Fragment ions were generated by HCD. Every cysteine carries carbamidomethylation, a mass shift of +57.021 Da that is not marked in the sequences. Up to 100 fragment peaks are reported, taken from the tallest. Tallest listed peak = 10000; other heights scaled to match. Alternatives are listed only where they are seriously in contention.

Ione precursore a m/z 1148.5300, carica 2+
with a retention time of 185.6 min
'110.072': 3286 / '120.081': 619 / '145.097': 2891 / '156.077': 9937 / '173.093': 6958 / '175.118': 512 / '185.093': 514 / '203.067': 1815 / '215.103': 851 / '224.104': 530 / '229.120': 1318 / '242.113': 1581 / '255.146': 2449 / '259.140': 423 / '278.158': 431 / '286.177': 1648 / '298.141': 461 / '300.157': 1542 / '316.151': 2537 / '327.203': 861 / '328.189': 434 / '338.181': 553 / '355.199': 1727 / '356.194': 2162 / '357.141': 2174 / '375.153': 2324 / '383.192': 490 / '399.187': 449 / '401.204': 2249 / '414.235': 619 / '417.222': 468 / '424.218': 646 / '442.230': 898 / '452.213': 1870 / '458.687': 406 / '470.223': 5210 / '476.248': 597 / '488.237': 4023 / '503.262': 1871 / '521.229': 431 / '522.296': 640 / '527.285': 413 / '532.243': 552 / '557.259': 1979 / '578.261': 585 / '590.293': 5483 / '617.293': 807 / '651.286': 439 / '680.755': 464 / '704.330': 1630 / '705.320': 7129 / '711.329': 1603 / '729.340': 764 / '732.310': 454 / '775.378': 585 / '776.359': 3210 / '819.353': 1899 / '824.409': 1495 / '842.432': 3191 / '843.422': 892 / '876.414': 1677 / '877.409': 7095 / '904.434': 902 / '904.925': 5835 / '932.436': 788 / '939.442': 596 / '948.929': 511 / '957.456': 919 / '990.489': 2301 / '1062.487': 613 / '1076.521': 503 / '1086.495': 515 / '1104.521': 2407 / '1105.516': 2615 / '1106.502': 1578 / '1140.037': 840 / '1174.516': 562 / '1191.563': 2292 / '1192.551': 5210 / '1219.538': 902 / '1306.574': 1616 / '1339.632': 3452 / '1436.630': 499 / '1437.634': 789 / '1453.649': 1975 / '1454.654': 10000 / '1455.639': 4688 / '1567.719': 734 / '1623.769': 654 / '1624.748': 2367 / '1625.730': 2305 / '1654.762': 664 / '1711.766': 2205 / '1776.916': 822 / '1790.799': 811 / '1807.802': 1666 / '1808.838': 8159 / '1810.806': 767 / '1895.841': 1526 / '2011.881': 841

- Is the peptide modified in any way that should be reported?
  Yes. Reportable: deamidation on N17.

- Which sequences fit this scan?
  TGLDSPTGIDFSDITAN[+0.9840]SFTVH [probable]

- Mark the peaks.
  {"110.072": "imm. H", "120.081": "imm. F", "145.097": "TA-CO internal", "156.077": "y1", "173.093": "TA internal", "185.093": "SP internal", "203.067": "DS internal", "229.120": "LD internal", "255.146": "y2", "286.177": "ITA internal", "298.141": "LDS-H2O internal", "316.151": "LDS internal", "338.181": "y3-H2O", "356.194": "y3", "375.153": "TAN[+0.9840]S internal", "401.204": "DITA internal", "503.262": "y4", "590.293": "y5", "705.320": "y6", "711.329": "b8-H2O", "729.340": "b8", "776.359": "y7", "824.409": "b9-H2O", "842.432": "b9", "877.409": "y8", "939.442": "b10-H2O", "957.456": "b10", "990.489": "y9", "1076.521": "a11", "1086.495": "b11-H2O", "1104.521": "b11", "1105.516": "y10", "1140.037": "p-NH3++", "1191.563": "b12", "1192.551": "y11", "1306.574": "b13", "1339.632": "y12", "1436.630": "y13-H2O", "1437.634": "y13-NH3", "1454.654": "y13", "1567.719": "y14", "1624.748": "y15"}

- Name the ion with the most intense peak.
  Identity of m/z 1454.654: y13 - the last 13 residues (DFSDITANSFTVH), charge 1+.